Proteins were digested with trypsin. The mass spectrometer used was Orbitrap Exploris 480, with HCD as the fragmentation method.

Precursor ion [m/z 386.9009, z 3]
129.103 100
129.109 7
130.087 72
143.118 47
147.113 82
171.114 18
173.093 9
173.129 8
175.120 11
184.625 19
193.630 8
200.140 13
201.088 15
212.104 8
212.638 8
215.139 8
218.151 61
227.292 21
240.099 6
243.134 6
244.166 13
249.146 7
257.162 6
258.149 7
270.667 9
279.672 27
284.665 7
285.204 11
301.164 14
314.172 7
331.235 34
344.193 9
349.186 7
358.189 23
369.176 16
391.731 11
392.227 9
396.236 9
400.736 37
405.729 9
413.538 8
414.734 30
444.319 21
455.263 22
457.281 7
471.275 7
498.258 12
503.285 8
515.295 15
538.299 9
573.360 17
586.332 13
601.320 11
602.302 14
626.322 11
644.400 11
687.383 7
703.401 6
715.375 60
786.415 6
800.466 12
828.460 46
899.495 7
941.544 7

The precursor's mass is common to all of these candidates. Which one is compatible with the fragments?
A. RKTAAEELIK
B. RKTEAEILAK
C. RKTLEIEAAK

Option B, RKTEAEILAK. The b and y ion matches total 6 for A, 17 for B and 6 for C.

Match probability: 99%
Peak identities: 129.103 is y1-H2O; 147.113 is y1; 130.087 is y1-NH3; 218.151 is y2; 715.375 is b6; 828.460 is b7; 331.235 is y3; 414.734 is b7++; 358.189 is b6++; 444.319 is y4; 184.625 is b3-H2O++; 573.360 is y5; 201.088 is internal-EA; 515.295 is b4; 586.332 is b5; 200.140 is y2-H2O; 800.466 is a7; 285.204 is b2; 644.400 is y6; 405.729 is b7-H2O++; 173.093 is internal-EA-CO; 215.139 is internal-EI-CO; 193.630 is b3++; 249.146 is b4-H2O++; 258.149 is b4++; 349.186 is b6-H2O++; 471.275 is b8++; 284.665 is b5-H2O++; 314.172 is internal-AEI; 941.544 is b8; 687.383 is a6; 243.134 is internal-EI